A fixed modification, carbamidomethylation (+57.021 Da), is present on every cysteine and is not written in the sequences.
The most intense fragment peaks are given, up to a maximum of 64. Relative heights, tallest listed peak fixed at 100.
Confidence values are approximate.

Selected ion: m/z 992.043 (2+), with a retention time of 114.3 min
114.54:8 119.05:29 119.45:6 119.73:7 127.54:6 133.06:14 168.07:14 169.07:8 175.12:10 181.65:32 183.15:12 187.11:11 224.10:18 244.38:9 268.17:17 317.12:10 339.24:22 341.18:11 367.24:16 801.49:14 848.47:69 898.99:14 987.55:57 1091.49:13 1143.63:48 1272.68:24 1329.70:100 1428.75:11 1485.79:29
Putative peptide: SVTPLGVGEGVGEIVTEAIR
Chance of being right: 0.99
Mods: none
Theoretical neutral mass: 1982.0684 Da
Explained intensity: 66%
Bonds covered: 10 of 19
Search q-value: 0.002
Source protein: UPF0045 protein Rv1898 (Rv1898, P9WFQ1)
Protein positions: 8-27
Species: Mycobacterium tuberculosis
Neutral mass: 1982.071 Da
Peptide ends: one end was not made by the enzyme
Order not fixed by the main ion series: S1-V2, P4-L5, G10-V11, G12-E13, I14-I19
Peak annotations: 175.12 is y1 | 187.11 is b2 | 268.17 is int(PLG) | 367.24 is int(PLGV) | 801.49 is y7 | 848.47 is y17^2 | 898.99 is y18^2 | 987.55 is y9 | 1143.63 is y11 | 1272.68 is y12 | 1329.70 is y13 | 1428.75 is y14 | 1485.79 is y15

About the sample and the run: Sample: Mycobacterium tuberculosis H37Rv. Digested with trypsin. Data were collected on Orbitrap Eclipse.